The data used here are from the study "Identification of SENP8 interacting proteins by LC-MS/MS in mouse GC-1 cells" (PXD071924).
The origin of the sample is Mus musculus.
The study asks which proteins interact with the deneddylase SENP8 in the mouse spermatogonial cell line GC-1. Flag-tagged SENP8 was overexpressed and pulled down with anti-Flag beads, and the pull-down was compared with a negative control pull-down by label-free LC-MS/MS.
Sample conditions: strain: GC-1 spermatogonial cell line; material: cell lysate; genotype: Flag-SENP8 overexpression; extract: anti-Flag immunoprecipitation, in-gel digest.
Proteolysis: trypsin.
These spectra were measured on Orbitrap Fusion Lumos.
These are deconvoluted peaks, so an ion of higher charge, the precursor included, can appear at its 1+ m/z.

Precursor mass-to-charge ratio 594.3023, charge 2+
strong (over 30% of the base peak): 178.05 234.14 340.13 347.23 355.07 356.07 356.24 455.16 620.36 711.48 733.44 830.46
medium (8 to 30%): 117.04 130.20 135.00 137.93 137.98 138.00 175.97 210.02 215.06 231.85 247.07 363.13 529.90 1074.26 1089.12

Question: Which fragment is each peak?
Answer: 234.14 is y2, 340.13 is b3, 347.23 is y3, 455.16 is b4, 620.36 is y6, 733.44 is y7, 830.46 is y8-H2O

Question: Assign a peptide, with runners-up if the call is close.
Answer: [-17.0265]-QPMDLSSVISK (99%)

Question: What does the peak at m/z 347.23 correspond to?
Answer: Ion: y3. m/z: 347.23. Corresponds to the last 3 residues (ISK), charge 1+.